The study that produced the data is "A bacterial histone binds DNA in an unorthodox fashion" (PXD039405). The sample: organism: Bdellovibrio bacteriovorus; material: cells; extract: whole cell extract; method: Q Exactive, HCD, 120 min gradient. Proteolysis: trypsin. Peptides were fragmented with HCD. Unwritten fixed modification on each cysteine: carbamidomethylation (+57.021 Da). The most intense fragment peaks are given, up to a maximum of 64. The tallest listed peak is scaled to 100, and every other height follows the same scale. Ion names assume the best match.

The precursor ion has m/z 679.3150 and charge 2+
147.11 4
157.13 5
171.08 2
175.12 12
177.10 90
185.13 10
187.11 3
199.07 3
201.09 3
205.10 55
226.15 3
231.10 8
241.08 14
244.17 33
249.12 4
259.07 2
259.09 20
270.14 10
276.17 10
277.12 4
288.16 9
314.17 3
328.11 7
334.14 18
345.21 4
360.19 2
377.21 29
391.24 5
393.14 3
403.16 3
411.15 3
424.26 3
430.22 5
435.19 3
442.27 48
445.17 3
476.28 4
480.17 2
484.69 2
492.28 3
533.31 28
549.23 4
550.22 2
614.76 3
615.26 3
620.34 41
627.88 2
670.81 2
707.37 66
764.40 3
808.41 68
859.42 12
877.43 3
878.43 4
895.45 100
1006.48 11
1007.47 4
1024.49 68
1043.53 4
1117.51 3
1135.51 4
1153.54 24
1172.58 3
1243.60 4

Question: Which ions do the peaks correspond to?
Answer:
y1+	175.12
a2+	177.10
b2+	205.10
internal EE-CO	231.10
internal EE-H2O	241.08
internal FE-CO	249.12
internal EE	259.09
y2+	276.17
internal FE	277.12
b3+	334.14
y3-NH3+	360.19
y3+	377.21
b4-H2O+	445.17
y4+	476.28
y5+	533.31
y6+	620.34
prec-NH3++	670.81
y7+	707.37
y8+	808.41
y9-H2O+	877.43
y9+	895.45
y10-H2O+	1006.48
y10-NH3+	1007.47
y10+	1024.49
y11-H2O+	1135.51
y11+	1153.54

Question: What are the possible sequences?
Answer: GFEESTSSGVTTR [high]
Probable co-eluting peptide: IAEGESNTLPPTK, 2+, precursor 678.86. Ions: y1+ 147.11, b2+ 185.13, b3+ 314.17, y3+ 345.21, y4+ 442.27, y11+ 1172.58